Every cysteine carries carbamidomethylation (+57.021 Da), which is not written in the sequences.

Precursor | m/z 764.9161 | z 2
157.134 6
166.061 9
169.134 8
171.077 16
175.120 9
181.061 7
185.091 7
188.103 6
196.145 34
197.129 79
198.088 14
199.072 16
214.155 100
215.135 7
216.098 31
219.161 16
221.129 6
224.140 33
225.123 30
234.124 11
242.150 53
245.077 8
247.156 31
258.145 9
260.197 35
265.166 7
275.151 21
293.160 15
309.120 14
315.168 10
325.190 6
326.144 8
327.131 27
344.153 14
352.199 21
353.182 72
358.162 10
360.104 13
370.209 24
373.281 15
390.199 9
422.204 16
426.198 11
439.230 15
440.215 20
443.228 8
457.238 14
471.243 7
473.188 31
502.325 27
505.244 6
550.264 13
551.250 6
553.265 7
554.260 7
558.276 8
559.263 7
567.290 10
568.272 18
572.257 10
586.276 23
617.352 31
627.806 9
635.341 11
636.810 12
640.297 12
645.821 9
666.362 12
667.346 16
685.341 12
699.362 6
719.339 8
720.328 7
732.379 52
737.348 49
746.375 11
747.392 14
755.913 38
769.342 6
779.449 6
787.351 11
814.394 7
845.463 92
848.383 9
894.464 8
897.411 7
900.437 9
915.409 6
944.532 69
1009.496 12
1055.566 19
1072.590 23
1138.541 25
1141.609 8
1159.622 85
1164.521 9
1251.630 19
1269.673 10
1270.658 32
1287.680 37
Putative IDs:
#1 QLQSQVLDDELIK | 99%
PTMs: none
Elemental formula: C66H113N17O24
Monoisotopic mass: 1527.8144 Da
Mass error: +2.1 ppm
Bond coverage: 10 of 12
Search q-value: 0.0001
Residues whose order the peaks leave open: Q1-L2, I12-K13
Fragment assignments:
188.103	internal-QS-CO
198.088	internal-QS-H2O
214.155	a2
216.098	internal-QS
224.140	b2-H2O
225.123	b2-NH3
242.150	b2
245.077	internal-DE
260.197	y2
315.168	internal-SQV
352.199	b3-H2O
353.182	b3-NH3
358.162	internal-DEL
360.104	internal-DDE
370.209	b3
373.281	y3
439.230	b4-H2O
440.215	b4-NH3
443.228	internal-QSQV
457.238	b4
471.243	internal-DELI
473.188	internal-LDDE
502.325	y4
567.290	b5-H2O
568.272	b5-NH3
617.352	y5
635.341	y11-H2O^2+
666.362	b6-H2O
667.346	b6-NH3
732.379	y6
755.913	precursor-H2O^2+
779.449	b7-H2O
845.463	y7
894.464	b8-H2O
944.532	y8
1009.496	b9-H2O
1055.566	y9-NH3
1072.590	y9
1138.541	b10-H2O
1141.609	y10-H2O
1159.622	y10
1251.630	b11-H2O
1269.673	y11-H2O
1270.658	y11-NH3
1287.680	y11

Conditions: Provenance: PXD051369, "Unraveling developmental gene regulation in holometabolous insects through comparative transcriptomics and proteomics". The sample material stems from Bombyx mori. Sample conditions: material: whole animal; time: egg, freshly laid (white); stage: egg. The proteins were cleaved with trypsin. Fragmentation: HCD; instrument: Orbitrap Exploris 480.